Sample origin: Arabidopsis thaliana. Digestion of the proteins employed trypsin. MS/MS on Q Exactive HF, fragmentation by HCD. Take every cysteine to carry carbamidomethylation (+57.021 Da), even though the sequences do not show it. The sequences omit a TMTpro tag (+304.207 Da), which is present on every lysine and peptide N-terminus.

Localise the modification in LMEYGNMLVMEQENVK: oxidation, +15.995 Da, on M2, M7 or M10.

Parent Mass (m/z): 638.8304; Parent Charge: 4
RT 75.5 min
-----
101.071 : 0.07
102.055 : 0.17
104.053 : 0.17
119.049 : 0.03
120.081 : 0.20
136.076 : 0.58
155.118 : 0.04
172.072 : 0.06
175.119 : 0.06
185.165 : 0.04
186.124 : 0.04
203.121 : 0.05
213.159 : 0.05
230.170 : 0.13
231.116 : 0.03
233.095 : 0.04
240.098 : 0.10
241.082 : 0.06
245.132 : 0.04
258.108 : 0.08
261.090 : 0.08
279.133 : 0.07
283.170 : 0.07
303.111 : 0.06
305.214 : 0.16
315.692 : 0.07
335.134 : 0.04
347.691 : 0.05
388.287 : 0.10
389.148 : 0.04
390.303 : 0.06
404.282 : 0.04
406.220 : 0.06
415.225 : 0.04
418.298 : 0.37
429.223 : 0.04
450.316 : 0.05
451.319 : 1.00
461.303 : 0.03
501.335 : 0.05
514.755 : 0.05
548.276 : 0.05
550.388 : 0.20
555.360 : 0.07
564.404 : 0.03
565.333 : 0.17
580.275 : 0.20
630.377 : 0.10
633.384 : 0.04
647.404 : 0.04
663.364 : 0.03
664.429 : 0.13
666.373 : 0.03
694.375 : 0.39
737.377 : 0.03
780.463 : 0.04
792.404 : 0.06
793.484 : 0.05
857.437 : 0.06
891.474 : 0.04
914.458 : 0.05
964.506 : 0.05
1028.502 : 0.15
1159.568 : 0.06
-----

ion(s): b2 at 565.333, b3 at 694.375 and b6 at 1028.502 | fits: M2 | does not fit: M7. ion(s): b2 at 565.333, b3 at 694.375 and b6 at 1028.502 | fits: M2 | does not fit: M10. Localized to M2: LM[Oxidation]EYGNMLVMEQENVK.

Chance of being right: 99%
Peaks accounted for:
451.319,y1
550.388,y2
664.429,y3
418.298,b1
565.333,b2
694.375,b3
857.437,b4
914.458,b5
1028.502,b6
647.404,y3-NH3
501.335,b2-CH4SO
630.377,b3-CH4SO
964.506,b6-CH4SO
390.303,a1
666.373,a3
172.072,int. GN
185.165,int. LV-CO
203.121,int. VM-CO
213.159,int. LV
231.116,int. VM
233.095,int. ME-CO
240.098,int. EQ-H2O
245.132,int. ML
258.108,int. EQ
261.090,int. ME
303.111,int. GNM
335.134,int. YGN
389.148,int. MEQ
101.071,Q immonium
102.055,E immonium
104.053,M immonium
136.076,Y immonium
305.214,cleaved tag